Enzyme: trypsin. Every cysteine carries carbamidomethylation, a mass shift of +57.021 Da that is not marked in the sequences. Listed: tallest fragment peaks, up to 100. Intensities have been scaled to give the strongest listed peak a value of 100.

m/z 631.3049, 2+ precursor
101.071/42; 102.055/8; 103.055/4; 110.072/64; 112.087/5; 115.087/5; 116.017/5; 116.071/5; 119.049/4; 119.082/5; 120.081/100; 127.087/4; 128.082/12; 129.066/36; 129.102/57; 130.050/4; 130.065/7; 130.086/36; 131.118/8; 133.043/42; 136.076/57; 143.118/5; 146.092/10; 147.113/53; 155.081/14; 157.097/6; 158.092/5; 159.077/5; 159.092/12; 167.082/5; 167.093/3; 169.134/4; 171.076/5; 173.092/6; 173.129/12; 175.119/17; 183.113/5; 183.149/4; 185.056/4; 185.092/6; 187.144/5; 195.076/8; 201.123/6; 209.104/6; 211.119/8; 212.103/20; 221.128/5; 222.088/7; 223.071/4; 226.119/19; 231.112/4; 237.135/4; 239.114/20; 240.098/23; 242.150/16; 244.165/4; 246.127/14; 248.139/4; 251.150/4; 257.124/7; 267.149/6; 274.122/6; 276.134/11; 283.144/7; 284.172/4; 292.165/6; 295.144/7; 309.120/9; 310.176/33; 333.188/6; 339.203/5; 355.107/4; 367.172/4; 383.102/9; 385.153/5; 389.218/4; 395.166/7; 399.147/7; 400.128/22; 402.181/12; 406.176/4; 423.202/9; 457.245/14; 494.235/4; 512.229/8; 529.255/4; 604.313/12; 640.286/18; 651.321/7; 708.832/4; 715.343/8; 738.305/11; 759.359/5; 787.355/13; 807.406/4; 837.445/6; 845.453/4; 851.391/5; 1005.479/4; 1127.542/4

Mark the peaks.
* 147.113 = y1
* 310.176 = y2
* 457.245 = y3
* 604.313 = y4
* 845.453 = y6
* 1005.479 = y7
* 257.124 = b2
* 129.102 = y1-H2O
* 130.086 = y1-NH3
* 292.165 = y2-H2O
* 715.343 = y5-NH3
* 239.114 = b2-H2O
* 240.098 = b2-NH3
* 399.147 = b3-H2O
* 400.128 = b3-NH3
* 512.229 = b4-H2O
* 640.286 = b5-H2O
* 787.355 = b6-H2O
* 101.071 = a1
* 389.218 = LQF internal
* 402.181 = QCL internal
* 423.202 = QFF internal
* 120.081 = F immonium
* 133.043 = C(cam) immonium
* 136.076 = Y immonium

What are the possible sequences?
QQCLQFFYK
Confidence: 0.99

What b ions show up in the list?
b2.

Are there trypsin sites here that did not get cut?
No, none.

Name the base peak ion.
Ion: F immonium. m/z: 120.081. Corresponds to the immonium ion of phenylalanine.